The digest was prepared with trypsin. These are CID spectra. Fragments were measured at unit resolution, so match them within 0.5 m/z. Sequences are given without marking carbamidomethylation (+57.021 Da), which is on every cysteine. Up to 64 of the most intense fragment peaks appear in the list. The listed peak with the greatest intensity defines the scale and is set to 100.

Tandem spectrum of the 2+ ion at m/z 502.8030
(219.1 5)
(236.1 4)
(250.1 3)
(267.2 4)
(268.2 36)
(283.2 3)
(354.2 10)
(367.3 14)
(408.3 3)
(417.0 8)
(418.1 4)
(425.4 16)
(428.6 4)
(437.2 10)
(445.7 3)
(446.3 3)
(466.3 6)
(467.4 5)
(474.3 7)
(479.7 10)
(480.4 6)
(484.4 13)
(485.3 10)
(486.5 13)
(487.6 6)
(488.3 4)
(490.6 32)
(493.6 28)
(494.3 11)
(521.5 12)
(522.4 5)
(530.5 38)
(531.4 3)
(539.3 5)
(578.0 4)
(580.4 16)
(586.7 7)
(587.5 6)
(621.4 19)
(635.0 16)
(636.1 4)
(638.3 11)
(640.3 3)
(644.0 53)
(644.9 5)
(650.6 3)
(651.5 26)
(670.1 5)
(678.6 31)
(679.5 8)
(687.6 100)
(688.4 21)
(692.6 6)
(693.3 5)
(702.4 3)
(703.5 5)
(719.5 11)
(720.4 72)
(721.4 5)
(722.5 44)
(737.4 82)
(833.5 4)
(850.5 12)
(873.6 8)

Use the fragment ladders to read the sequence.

From precursor m/z 502.8030 and charge 2+, the neutral mass comes to 1003.591 Da.

y series, read from the C-terminus, starting from water plus a proton (19.018):
y? 268.2: +249.2 = an unread stretch
y? 367.3: +99.1 = V
y? 466.3: +99.0 = V
y? 580.4: +114.1 = N
y? 651.5: +71.1 = A
y? 722.5: +71.0 = A
y? 850.5: +128.0 = K/Q
Between the last y ion and the whole peptide (MH+): 154.1 = a gap that could be G + P

Take a proton (1.007) as the start and read the b series from the N-terminus:
b? 283.2: +282.2 = an unread stretch
b? 354.2: +71.0 = A
b? 539.3: +185.1 = a gap that could be A + N, or G + K/Q
b? 638.3: +99.0 = V
b? 737.4: +99.1 = V
b? 873.6: +136.2 = an unread stretch
Subtracting water and the last b ion from MH+: 113.0 = L/I

That gives (154.1 Da)(K/Q)AANVV(136.2 Da)L; these steps do not settle the rest. Leu and Ile weigh the same, so both are written L.

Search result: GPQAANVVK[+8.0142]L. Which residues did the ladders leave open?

Gap 154.1 -> GP (154.074)
Gap 136.2 -> K[+8.0142] (136.109)
Total: 1003.591 Da calculated, 1003.591 Da from the precursor.

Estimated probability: 0.99
Explained peaks: y2-H2O at 250.1, y2 at 268.2, b3 at 283.2, b4 at 354.2, y3 at 367.3, y4 at 466.3, y9 2+ at 474.3, b6 at 539.3, y5 at 580.4, b7-NH3 at 621.4, b7 at 638.3, y6 at 651.5, b8-H2O at 719.5, b8-NH3 at 720.4, b8-NH3 isotope at 721.4, y7 at 722.5, b8 at 737.4, y8-NH3 at 833.5, y8 at 850.5, b9 at 873.6